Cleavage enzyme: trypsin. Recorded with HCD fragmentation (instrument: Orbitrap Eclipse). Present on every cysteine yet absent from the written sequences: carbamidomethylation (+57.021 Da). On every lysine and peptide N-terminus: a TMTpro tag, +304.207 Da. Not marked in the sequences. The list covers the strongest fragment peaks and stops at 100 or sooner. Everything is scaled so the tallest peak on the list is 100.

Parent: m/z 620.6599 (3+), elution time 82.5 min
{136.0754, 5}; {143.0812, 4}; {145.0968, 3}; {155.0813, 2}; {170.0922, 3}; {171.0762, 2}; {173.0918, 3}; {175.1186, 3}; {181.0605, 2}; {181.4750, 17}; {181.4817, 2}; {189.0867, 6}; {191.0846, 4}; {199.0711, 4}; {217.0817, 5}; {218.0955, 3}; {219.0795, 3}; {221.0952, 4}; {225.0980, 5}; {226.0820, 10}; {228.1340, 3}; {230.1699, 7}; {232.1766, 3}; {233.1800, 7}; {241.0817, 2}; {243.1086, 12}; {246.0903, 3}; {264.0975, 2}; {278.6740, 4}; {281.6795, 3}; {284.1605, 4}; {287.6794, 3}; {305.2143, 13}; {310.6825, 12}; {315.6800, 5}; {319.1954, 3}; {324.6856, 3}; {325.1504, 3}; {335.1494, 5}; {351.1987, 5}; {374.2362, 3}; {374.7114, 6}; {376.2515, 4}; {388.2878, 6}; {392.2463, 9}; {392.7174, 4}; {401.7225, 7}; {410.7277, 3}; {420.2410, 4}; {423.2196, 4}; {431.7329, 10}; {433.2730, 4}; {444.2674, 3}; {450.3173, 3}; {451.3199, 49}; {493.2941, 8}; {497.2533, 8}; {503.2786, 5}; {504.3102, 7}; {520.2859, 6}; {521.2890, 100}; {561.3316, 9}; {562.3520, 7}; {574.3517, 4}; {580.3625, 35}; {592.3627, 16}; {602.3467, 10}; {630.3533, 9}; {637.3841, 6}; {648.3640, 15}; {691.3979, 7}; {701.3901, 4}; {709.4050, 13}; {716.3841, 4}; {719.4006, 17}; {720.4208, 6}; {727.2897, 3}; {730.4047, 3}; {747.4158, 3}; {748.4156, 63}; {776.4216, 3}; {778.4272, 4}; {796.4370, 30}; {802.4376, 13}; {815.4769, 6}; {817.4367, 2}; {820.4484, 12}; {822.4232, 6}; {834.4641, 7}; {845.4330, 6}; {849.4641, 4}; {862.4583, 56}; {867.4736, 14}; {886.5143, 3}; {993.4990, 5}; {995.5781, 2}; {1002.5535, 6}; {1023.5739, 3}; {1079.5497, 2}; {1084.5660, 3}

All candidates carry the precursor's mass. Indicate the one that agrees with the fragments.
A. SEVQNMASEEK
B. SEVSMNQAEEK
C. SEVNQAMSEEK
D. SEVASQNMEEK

A; SEVQNMASEEK. b and y ions matched in the spectrum: 10 for A, 5 for B, 7 for C and 7 for D.

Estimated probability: 0.99
Matched peaks: 451.3199 [y1], 580.3625 [y2], 709.4050 [y3], 796.4370 [y4], 867.4736 [y5], 392.2463 [b1], 521.2890 [b2], 748.4156 [b4], 862.4583 [b5], 993.4990 [b6], 562.3520 [y2-18], 281.6795 [y2-18^2+], 691.3979 [y3-18], 778.4272 [y4-18], 849.4641 [y5-18], 503.2786 [b2-18], 602.3467 [b3-18], 730.4047 [b4-18], 845.4330 [b5-17], 493.2941 [a2], 592.3627 [a3], 720.4208 [a4], 834.4641 [a5], 189.0867 [internal SE-28], 199.0711 [internal SE-18], 217.0817 [internal SE], 218.0955 [internal NM-28], 228.1340 [internal VQ], 243.1086 [internal QN], 246.0903 [internal NM], 305.2143 [whole tag]